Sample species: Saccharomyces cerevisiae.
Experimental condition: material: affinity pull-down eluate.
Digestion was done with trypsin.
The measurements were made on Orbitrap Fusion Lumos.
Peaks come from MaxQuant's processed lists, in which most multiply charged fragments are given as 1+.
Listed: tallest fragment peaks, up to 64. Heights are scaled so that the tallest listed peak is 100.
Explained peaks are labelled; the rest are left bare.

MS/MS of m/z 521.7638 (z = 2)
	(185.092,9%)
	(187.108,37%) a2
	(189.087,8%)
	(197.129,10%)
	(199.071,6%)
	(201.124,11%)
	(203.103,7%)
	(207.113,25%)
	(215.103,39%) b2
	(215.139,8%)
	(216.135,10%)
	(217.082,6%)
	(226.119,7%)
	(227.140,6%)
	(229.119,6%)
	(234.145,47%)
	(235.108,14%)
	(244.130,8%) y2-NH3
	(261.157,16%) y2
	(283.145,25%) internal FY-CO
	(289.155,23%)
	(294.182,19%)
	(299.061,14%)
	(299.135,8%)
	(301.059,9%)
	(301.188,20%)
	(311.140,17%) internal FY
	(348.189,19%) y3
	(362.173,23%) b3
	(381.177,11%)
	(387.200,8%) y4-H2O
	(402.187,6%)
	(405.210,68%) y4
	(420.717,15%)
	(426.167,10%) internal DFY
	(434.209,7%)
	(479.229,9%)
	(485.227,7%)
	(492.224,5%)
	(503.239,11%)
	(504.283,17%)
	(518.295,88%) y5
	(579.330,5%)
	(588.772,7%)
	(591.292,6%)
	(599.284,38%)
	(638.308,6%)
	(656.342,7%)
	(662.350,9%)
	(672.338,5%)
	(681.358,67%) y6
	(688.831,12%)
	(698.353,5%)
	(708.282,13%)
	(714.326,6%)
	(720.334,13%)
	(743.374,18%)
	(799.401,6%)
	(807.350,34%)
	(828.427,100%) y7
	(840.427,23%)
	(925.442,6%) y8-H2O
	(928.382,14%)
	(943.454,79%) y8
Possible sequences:
  VDFYLGSNK	0.99
Modified residues: none; Elemental formula: C48H71N11O15; Monoisotopic mass: 1041.5131 Da; Explained intensity: 51%; Cleavages seen: 7 of 8; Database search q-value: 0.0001; Species: Saccharomyces cerevisiae; Observed mass: 1041.513 Da